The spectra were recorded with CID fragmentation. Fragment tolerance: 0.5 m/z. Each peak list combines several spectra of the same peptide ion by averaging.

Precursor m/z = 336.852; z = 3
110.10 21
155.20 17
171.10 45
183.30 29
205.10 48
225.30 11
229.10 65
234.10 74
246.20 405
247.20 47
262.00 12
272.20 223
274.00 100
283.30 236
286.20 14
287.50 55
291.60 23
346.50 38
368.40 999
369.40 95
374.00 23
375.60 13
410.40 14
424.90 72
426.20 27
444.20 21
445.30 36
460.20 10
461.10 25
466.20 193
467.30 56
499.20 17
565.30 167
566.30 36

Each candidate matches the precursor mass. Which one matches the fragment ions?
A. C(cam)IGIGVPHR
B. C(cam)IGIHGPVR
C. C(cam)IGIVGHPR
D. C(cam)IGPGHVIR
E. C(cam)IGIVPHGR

Selected: C, C(cam)IGIVGHPR. Matched b and y fragment ions: 7 for A, 7 for B, 11 for C, 4 for D and 9 for E.

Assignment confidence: confident
Fragment matches: y3 2+ (205.10), y4 (466.20), y5 (565.30), y5 2+ (283.30), y7 2+ (368.40), y8 2+ (424.90), b2 (274.00), b4 (444.20), b4-H2O (426.20), a2 or y7 3+ (246.20), y2 or b5 2+ (272.20), imm H (110.10), y4 isotope (467.30), y5 isotope (566.30)